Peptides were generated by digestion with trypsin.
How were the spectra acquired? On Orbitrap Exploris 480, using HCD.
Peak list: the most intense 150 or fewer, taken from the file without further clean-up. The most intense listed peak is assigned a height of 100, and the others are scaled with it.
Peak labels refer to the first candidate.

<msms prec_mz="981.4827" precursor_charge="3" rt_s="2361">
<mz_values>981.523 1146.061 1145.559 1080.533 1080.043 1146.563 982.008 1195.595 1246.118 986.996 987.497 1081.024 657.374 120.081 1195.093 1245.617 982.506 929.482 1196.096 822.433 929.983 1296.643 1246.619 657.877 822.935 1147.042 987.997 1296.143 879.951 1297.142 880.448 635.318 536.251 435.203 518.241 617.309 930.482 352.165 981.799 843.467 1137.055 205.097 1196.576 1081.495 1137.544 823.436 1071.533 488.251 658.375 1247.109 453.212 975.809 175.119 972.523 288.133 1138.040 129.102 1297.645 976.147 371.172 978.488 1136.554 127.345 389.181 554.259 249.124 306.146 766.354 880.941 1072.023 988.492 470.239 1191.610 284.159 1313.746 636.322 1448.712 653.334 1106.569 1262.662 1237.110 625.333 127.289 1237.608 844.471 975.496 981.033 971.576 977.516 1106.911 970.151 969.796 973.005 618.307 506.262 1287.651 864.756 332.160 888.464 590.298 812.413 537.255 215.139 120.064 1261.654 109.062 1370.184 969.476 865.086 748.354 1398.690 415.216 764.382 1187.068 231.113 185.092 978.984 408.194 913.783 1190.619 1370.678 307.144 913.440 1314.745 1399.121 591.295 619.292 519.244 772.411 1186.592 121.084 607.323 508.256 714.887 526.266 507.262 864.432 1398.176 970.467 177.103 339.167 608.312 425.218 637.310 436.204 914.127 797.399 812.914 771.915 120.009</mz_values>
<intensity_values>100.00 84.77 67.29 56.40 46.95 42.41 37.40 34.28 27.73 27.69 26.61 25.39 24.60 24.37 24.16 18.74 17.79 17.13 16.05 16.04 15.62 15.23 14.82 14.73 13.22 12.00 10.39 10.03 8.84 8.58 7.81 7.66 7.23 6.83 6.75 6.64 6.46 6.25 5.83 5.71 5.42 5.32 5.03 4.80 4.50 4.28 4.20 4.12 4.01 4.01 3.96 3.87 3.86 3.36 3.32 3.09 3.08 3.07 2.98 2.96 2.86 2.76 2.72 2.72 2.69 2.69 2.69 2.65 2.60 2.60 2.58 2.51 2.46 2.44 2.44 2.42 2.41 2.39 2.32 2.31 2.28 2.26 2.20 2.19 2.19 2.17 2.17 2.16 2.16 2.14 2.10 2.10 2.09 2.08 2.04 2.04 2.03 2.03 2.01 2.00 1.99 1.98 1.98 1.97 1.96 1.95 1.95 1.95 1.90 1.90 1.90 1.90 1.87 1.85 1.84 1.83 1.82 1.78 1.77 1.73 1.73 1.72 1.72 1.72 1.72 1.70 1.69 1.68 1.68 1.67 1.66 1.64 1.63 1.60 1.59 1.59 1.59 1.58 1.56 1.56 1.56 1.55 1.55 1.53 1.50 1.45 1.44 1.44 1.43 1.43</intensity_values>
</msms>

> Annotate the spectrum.
y1 +R = 175.119; y9 = 843.467; y10 +K = 971.576; y12 +WR = 1313.746; y12(2+) = 657.374; y13(2+) +D = 714.887; y14(2+) +N = 771.915; y15(2+) +T = 822.433; y16(2+) +D = 879.951; y17(2+) +V = 929.482; y18(2+) +D = 986.996; y19(2+) +W = 1080.043; y20(2+) +M = 1145.559; y21(2+) +V = 1195.093; y22(2+) +T = 1245.617; y23(2+) +T = 1296.143; y23(3+) = 864.432; y25(2+) +GF = 1398.176; b2 +FG = 205.097; b3 +F = 352.165; b4 +T = 453.212; b5 +T = 554.259; b6 +V = 653.334; b8 +MW = 970.467; y18-NH3(2+) = 978.488; y19-NH3(2+) = 1071.533; y20-H2O(2+) = 1136.554; y20-NH3(2+) = 1137.055; y21-NH3(2+) = 1186.592; y22-NH3(2+) = 1237.110; y23-NH3(2+) = 1287.651; b4-H2O = 435.203; b5-H2O = 536.251; b6-H2O = 635.318; b7-H2O = 766.354; a2 = 177.103; a4 = 425.218; a5 = 526.266; a6 = 625.333; prec-H2O(3+) = 975.496; prec-NH3(3+) = 975.809; internal FT-H2O = 231.113; internal FT = 249.124; internal GFT-H2O = 288.133; internal GFT = 306.146; internal TVMW = 518.241; F immonium = 120.081; F immonium iso1 = 121.084; b4-H2O iso1 = 436.204; internal TVMW iso1 = 519.244; b5-H2O iso1 = 537.255; b6-H2O iso1 = 636.322; y12(2+) iso1 = 657.877; y12(2+) iso2 = 658.375; y14(2+) iso1 = 772.411; y15(2+) iso1 = 822.935; y15(2+) iso2 = 823.436; y9 iso1 = 844.471; y16(2+) iso1 = 880.448; y17(2+) iso1 = 929.983; y17(2+) iso2 = 930.482; prec-NH3(3+) iso1 = 976.147; y18-NH3(2+) iso1 = 978.984; y18(2+) iso1 = 987.497; y18(2+) iso2 = 987.997; y18(2+) iso3 = 988.492; y20(2+) iso1 = 1146.061; y20(2+) iso2 = 1146.563; y21(2+) iso1 = 1195.595; y21(2+) iso2 = 1196.096; y22-NH3(2+) iso1 = 1237.608; y22(2+) iso1 = 1246.118; y22(2+) iso2 = 1246.619; y23(2+) iso1 = 1296.643; y23(2+) iso2 = 1297.142; y23(2+) iso3 = 1297.645; y12 iso1 = 1314.745

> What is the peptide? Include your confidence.
FGFTTVMWDVDTNDWRKPGSSVVAAR [very strong, 99%]